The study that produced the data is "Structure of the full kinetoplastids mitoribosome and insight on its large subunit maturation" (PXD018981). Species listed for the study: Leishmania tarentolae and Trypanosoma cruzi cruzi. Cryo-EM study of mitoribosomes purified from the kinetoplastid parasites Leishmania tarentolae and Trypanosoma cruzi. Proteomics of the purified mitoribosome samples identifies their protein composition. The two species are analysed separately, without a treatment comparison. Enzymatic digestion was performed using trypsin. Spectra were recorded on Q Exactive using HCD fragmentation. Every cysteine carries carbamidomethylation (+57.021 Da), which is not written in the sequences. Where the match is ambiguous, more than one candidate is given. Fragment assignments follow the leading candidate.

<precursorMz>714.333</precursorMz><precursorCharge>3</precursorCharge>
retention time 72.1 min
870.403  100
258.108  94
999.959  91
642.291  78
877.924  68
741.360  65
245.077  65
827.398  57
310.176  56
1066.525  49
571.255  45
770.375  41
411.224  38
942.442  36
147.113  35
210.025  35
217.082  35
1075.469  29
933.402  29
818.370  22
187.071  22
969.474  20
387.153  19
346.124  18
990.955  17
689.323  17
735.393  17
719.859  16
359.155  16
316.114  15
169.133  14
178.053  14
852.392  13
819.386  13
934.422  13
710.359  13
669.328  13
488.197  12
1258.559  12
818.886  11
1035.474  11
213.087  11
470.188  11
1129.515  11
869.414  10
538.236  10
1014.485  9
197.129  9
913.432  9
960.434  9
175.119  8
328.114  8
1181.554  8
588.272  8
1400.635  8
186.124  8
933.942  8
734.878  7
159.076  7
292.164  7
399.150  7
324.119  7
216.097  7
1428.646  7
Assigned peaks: 147.11 = y1 +K | 310.18 = y2 +Y | 411.22 = y3 +T | 571.26 = y4 +C | 642.29 = y5 +A | 741.36 = y6 +V | 870.40 = y7 +E | 969.47 = y8 +V | 1066.53 = y9 +P | 1181.55 = y10 +D | 669.33 = y11(2+) +R | 719.86 = y12(2+) +T | 770.38 = y13(2+) +T | 827.40 = y14(2+) +N | 877.92 = y15(2+) +T | 942.44 = y16(2+) +E | 999.96 = y17(2+) +D | 1035.47 = y18(2+) +A | 258.11 = b3 +AAD | 387.15 = b4 +E | 488.20 = b5 +T | 960.43 = b9 | 1075.47 = b10 +D | 538.24 = b10(2+) | 1400.64 = b13 +PVE | 292.16 = y2-H2O | 852.39 = y7-H2O | 818.89 = y14-NH3(2+) | 869.41 = y15-NH3(2+) | 990.96 = y17-H2O(2+) | 470.19 = b5-H2O | 359.16 = a4 | 159.08 = AD-CO internal | 169.13 = PV-CO internal | 187.07 = AD internal | 197.13 = PV internal | 213.09 = DP internal | 216.10 = TN internal | 217.08 = DE-CO internal | 245.08 = DE internal | 316.11 = ADE internal | 328.11 = DET-H2O internal | 346.12 = DET internal | 819.39 = y14-NH3(2+)+i
Putative peptide: AADETNTTRDPVEVACTYK
Confidence: secure, 99%
Modified residues: only the fixed ones | Theoretical neutral mass: 2139.9743 Da | Share of listed intensity explained: 84% | Bonds covered: 18 of 18 | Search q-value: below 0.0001 | Protein: GTP-binding protein-like protein (LtaPh_2602600, A0A640KJ98) | Species: Leishmania tarentolae | Residues whose order the peaks leave open: none